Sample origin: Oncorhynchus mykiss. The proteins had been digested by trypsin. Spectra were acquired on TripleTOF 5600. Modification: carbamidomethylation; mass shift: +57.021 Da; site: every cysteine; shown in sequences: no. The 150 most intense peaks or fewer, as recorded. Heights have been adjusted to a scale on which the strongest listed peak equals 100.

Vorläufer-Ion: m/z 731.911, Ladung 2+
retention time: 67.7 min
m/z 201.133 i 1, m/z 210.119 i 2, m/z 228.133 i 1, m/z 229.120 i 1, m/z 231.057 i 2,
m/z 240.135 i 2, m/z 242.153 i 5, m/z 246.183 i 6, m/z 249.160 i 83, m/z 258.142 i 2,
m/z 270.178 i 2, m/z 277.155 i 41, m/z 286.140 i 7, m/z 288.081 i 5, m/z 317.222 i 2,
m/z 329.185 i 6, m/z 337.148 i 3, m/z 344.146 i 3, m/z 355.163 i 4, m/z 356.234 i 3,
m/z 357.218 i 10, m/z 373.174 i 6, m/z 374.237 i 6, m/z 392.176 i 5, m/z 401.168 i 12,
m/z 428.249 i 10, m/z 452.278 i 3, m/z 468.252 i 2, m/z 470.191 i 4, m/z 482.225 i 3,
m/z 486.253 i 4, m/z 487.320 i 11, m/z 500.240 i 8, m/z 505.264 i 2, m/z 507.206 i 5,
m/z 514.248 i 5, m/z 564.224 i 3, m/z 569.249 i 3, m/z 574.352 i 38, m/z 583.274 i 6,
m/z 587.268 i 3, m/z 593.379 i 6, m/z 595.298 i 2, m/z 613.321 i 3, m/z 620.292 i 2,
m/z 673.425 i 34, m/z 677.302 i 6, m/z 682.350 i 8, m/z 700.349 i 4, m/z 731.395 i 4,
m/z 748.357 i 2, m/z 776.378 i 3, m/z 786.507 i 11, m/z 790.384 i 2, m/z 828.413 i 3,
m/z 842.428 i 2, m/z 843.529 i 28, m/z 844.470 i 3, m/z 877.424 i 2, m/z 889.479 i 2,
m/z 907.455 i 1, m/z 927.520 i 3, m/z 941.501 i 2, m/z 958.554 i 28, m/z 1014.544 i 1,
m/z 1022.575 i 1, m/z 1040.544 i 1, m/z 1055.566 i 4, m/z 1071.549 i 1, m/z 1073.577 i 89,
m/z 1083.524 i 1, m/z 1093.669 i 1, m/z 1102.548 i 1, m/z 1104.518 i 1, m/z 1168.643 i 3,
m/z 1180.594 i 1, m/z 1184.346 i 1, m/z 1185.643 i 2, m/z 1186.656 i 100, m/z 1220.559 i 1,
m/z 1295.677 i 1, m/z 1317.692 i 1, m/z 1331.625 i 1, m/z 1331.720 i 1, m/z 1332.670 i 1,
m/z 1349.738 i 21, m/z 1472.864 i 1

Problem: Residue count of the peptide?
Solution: Length: 13 residues.

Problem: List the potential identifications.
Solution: IYIDDGLVSLQVK
Reliability: 99%

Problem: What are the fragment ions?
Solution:
* 246.183 = y2
* 374.237 = y3
* 487.320 = y4
* 574.352 = y5
* 673.425 = y6
* 786.507 = y7
* 843.529 = y8
* 958.554 = y9
* 1073.577 = y10
* 1186.656 = y11
* 1349.738 = y12
* 277.155 = b2
* 505.264 = b4
* 620.292 = b5
* 677.302 = b6
* 790.384 = b7
* 889.479 = b8
* 357.218 = y3-NH3
* 1055.566 = y10-H2O
* 1168.643 = y11-H2O
* 1331.720 = y12-H2O
* 1071.549 = b10-H2O
* 249.160 = a2
* 228.133 = int. QV
* 229.120 = int. ID
* 270.178 = int. GLV
* 286.140 = int. DGL
* 288.081 = int. DDG
* 344.146 = int. IDD
* 401.168 = int. IDDG
* 428.249 = int. VSLQ
* 507.206 = int. YIDD

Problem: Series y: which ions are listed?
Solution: y2, y3, y4, y5, y6, y7, y8, y9, y10, y11 and y12.

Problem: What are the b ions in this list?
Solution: b2, b4, b5, b6, b7 and b8.

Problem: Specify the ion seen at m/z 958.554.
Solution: Ion: y9. m/z: 958.554. Corresponds to the last 9 residues (DGLVSLQVK), charge 1+.

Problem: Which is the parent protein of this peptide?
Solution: Pyruvate kinase (LOC110526352, A0A8C7T2Z2), residues 280 to 292; it is shared, with other genes numbering 2.